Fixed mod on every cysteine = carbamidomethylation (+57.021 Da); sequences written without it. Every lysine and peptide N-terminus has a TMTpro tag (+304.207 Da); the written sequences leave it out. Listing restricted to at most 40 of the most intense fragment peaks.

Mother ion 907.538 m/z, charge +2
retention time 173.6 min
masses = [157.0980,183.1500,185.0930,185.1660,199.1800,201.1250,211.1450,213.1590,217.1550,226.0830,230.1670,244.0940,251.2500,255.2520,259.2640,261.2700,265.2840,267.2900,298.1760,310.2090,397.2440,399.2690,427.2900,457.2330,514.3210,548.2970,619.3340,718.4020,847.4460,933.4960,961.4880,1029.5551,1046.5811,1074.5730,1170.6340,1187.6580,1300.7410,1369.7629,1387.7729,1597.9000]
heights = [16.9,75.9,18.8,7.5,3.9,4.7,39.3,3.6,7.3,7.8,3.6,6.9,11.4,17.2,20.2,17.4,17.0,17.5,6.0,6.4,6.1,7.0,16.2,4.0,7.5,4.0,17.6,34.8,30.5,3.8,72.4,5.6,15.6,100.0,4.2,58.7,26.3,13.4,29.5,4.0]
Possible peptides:
1. DQAVENILLSPLVV (high, 99%)
Modifications: only the fixed ones; Termini: one end was not made by the enzyme; Residues the ladder does not order: D1-Q2, P11-L12
Peak labels:
217.1550 y2 +VV
427.2900 y4 +PL
514.3210 y5 +S
548.2970 b2 +DQ
619.3340 b3 +A
718.4020 b4 +V
847.4460 b5 +E
961.4880 b6 +N
1074.5730 b7 +I
1187.6580 b8 +L
1300.7410 b9 +L
1387.7729 b10 +S
1597.9000 b12 +PL
1170.6340 b8-NH3
1369.7629 b10-H2O
933.4960 a6
1046.5811 a7
157.0980 internal SP-CO
183.1500 internal PL-CO
185.0930 internal SP
185.1660 internal LV-CO
211.1450 internal PL
213.1590 internal LV
226.0830 internal EN-H2O
244.0940 internal EN
298.1760 internal LSP
310.2090 internal PLV
397.2440 internal SPLV

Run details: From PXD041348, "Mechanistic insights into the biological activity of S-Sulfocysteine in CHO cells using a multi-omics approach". The analysed material came from Cricetulus griseus. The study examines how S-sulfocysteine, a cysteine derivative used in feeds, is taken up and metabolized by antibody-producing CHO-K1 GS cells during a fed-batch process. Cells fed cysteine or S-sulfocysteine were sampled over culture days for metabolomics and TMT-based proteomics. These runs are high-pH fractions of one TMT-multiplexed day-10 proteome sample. The sample: run type: fraction series; strain: CHO-K1 GS; material: cells; extract: tryptic peptides, high pH reversed-phase fraction; fraction: fraction 3. The digestion used trypsin. MS used: timsTOF Pro.